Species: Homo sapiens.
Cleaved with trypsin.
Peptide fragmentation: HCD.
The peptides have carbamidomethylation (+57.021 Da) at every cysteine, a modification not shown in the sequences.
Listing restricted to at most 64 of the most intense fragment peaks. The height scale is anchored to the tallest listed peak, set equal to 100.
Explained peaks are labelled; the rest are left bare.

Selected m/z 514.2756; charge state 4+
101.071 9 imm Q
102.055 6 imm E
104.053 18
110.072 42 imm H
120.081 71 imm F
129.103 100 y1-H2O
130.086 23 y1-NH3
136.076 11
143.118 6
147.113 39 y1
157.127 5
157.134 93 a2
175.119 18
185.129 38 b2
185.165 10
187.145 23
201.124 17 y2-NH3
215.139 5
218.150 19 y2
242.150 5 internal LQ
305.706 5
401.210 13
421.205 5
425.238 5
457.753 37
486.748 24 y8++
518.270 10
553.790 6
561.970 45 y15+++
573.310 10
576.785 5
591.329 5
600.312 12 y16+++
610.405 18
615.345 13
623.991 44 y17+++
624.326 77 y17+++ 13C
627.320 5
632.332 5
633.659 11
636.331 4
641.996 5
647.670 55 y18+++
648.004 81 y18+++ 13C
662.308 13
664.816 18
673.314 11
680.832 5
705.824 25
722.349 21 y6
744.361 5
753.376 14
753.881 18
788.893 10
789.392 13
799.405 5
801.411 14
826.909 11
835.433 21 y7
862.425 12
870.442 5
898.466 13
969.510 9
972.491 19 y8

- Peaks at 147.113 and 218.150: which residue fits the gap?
  Observed difference: 71.037. Matching residue: alanine (A). Residue mass: 71.037.

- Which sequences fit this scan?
  LAADGRGLQTVHINENFAK
Confidence in the match: 0.99

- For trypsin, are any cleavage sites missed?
  1 left uncut: after R6.

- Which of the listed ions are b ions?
  b2.

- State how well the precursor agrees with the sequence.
  The m/z should be 514.2749 in theory, so the error is +1.4 ppm.

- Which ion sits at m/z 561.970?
  Ion y15+++ is the peak at m/z 561.970: the last 15 residues (GRGLQTVHINENFAK), charge 3+.